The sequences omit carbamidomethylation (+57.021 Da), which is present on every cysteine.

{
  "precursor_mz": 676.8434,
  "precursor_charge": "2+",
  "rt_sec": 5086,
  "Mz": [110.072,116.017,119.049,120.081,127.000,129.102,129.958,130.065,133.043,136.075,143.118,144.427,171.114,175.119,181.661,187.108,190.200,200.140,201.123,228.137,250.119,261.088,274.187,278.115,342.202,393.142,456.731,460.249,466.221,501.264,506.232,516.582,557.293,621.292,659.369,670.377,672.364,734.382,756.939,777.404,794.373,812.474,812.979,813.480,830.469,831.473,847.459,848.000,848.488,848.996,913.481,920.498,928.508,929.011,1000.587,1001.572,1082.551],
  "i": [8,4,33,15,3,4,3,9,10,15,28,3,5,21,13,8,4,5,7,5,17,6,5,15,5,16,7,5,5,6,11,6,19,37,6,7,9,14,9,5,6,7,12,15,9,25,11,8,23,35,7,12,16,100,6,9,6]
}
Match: NYDLLLPTM[+15.9949]EK
Certainty: 0.99
Chemical formula: C60H97N13O20S
Precursor error: +2.1 ppm
Bonds covered: 5 of 10
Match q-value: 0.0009
Source protein: Probable conserved ATP-binding protein ABC transporter (Rv3197, O53343)
Residues: 330-340
Organism: Mycobacterium tuberculosis
Order taken from the database: N1-Y2, P7-K11
Peak labels: y1-H2O at 129.102; Y immonium at 136.075; a2 at 250.119; b2-NH3 at 261.088; b2 at 278.115; int DLL at 342.202; b3 at 393.142; b4 at 506.232; y5-CH4SO at 557.293; y5 at 621.292; y6-CH4SO at 670.377; y6 at 734.382; y7 at 847.459; b8-NH3 at 913.481

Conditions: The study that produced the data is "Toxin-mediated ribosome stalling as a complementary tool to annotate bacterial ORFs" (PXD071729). The material is from Mycobacterium tuberculosis H37Rv. The enzyme used for digestion was trypsin. Data were collected on Orbitrap Eclipse.